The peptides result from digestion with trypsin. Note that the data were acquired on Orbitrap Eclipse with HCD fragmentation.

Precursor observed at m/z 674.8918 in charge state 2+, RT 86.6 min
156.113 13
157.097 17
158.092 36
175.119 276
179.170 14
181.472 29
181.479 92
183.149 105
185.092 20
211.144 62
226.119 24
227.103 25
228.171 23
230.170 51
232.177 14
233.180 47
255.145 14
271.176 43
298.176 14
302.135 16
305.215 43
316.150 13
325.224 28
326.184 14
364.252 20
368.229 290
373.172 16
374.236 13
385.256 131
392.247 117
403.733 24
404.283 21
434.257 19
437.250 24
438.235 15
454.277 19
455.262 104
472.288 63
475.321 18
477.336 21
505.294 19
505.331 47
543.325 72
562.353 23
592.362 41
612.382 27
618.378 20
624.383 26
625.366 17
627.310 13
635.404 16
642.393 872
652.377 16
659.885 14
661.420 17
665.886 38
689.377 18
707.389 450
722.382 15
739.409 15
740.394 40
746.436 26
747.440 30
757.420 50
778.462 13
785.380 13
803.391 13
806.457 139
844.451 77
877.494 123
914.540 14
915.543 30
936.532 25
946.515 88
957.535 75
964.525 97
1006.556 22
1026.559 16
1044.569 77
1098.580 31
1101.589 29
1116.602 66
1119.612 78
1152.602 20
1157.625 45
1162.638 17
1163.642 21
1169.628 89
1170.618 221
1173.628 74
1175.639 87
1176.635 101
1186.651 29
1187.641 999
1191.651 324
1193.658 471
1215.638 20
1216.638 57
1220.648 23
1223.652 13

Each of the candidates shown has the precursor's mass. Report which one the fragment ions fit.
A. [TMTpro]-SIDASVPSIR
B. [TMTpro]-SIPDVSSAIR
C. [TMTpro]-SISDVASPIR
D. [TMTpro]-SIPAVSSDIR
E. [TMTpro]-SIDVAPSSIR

C, which is [TMTpro]-SISDVASPIR.

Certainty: 99%
Peak identities: {"157.097": "internal SP-CO", "158.092": "y1-NH3", "175.119": "y1", "183.149": "internal PI-CO", "185.092": "internal SP", "211.144": "internal PI", "271.176": "y2-NH3", "298.176": "internal SPI", "302.135": "internal SDV", "305.215": "intact tag", "316.150": "internal ISD", "364.252": "a1", "368.229": "y3-NH3", "373.172": "internal SDVA", "385.256": "y3", "392.247": "b1", "454.277": "y4-H2O", "455.262": "y4-NH3", "472.288": "y4", "477.336": "a2", "505.331": "b2", "543.325": "y5", "592.362": "b3", "624.383": "y6-H2O", "625.366": "y6-NH3", "642.393": "y6", "665.886": "p-H2O++", "689.377": "b4-H2O", "707.389": "b4", "739.409": "y7-H2O", "740.394": "y7-NH3", "757.420": "y7", "778.462": "a5", "806.457": "b5", "844.451": "y8", "877.494": "b6", "936.532": "a7", "946.515": "b7-H2O", "957.535": "y9", "964.525": "b7"}